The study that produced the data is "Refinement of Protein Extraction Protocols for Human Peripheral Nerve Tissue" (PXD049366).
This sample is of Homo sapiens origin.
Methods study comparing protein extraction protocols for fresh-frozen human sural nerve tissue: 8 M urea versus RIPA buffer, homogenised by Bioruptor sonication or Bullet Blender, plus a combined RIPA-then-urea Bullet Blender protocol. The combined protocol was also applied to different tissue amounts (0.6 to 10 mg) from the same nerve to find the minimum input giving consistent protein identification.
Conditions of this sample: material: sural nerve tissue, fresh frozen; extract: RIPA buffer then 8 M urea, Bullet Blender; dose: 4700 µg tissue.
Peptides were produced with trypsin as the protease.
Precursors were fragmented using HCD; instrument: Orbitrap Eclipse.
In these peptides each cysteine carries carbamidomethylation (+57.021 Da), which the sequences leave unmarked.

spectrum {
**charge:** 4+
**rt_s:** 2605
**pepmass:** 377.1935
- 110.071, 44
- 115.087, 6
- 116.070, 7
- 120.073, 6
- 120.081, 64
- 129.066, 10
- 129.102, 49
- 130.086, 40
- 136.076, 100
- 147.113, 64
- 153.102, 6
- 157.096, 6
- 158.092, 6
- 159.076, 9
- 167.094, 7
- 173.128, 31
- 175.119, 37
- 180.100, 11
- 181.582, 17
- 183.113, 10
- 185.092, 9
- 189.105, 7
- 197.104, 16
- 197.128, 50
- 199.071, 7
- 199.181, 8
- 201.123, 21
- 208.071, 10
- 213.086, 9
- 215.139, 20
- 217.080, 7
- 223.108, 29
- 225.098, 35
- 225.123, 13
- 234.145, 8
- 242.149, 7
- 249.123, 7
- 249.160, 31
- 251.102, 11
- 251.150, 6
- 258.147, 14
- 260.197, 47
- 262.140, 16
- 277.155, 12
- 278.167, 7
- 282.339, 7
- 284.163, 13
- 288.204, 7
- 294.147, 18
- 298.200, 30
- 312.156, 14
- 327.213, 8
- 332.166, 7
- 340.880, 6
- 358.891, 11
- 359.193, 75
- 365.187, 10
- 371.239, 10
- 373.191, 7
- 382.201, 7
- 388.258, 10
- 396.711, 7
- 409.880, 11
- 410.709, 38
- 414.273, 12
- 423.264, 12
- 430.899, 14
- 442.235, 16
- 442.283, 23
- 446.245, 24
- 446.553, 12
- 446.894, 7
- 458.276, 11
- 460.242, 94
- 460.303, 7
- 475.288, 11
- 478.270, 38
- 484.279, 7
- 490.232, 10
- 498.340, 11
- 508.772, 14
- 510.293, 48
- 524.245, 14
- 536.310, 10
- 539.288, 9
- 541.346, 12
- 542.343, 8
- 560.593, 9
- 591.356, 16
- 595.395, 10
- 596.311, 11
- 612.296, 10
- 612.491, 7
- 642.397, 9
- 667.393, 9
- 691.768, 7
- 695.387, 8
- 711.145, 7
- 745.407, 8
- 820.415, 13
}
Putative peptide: SHLGRPDGVPMPDK 0.99
Mods: none | Precursor error: -0.5 ppm | Share of listed intensity explained: 31% | Bonds covered: 8 of 13 | Measured neutral mass: 1504.745 Da | Peptide ends: one end was not made by the enzyme
Explained peaks:
147.11  y1
262.14  y2
359.19  y3
180.10  y3^2
490.23  y4
294.15  y5^2
225.10  b2
382.20  b7^2
820.42  b8
410.71  b8^2
460.24  b9^2
508.77  b10^2
129.10  y1-H2O
130.09  y1-NH3
373.19  b7-H2O^2
197.10  a2
327.21  int. LGR
110.07  immonium H